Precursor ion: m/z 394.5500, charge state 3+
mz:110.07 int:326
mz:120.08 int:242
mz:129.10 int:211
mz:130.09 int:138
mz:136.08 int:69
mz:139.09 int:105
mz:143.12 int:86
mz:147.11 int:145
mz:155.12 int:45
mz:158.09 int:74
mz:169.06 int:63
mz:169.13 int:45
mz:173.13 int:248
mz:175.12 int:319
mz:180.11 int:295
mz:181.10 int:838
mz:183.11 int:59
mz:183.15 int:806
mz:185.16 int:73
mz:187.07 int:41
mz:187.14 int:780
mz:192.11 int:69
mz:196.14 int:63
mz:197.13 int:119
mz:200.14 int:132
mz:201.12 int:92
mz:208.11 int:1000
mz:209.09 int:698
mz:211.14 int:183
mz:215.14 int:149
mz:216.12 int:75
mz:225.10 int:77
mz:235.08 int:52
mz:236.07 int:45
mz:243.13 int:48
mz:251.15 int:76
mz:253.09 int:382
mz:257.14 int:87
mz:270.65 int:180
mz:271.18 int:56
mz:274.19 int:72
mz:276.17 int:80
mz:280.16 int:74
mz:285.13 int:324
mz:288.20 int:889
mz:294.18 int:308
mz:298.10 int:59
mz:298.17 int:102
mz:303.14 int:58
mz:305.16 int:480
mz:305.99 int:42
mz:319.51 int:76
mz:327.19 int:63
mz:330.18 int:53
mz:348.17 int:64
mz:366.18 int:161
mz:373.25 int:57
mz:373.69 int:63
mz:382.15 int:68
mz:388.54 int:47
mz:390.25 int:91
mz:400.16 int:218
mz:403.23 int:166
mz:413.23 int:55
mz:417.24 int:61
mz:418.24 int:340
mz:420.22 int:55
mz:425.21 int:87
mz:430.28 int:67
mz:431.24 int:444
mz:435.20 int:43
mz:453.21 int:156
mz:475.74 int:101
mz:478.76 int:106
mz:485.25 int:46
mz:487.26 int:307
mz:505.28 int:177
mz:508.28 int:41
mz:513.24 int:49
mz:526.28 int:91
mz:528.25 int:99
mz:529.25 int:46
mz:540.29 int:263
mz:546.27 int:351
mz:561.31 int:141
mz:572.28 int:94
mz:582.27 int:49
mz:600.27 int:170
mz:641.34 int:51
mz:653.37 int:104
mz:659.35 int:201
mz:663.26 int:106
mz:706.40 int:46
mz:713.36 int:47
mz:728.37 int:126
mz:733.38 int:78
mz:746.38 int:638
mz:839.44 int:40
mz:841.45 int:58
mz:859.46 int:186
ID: QPPLSLDHFK - 0.99
Calculated mass: 1180.6241 Da | Precursor error: +3.5 ppm | Bonds covered: 8 of 9 | Source protein: Interleukin-13 receptor subunit alpha-2 (IL13RA2, Q14627) | Protein positions: 54-63 | Organism: Homo sapiens | Order taken from the database: Q1-P2
Fragment ions:
y1 147.11
y2 294.18
y3 431.24
y3++ 216.12
y4 546.27
y5 659.35
y5++ 330.18
y6 746.38
y6++ 373.69
y7 859.46
y8++ 478.76
y8+++ 319.51
y1-H2O 129.10
y1-NH3 130.09
y2-H2O 276.17
y3-H2O 413.23
y4-H2O 528.25
y5-H2O 641.34
y6-H2O 728.37
y7-H2O 841.45
b2-H2O 208.11
b2-NH3 209.09
b3-H2O 305.16
b4-H2O 418.24
b5-H2O 505.28
b7-H2O 733.38
prec-H2O+++ 388.54
int(PLS-H2O) 280.16
int(PLS) 298.17
int(LDH) 366.18
int(DHF) 400.16
int(SLDH) 453.21
int(LDHF) 513.24
int(PLSLD) 526.28
imm(H) 110.07
imm(F) 120.08

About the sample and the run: Sample organism: Homo sapiens. MS2 fragmentation method: HCD.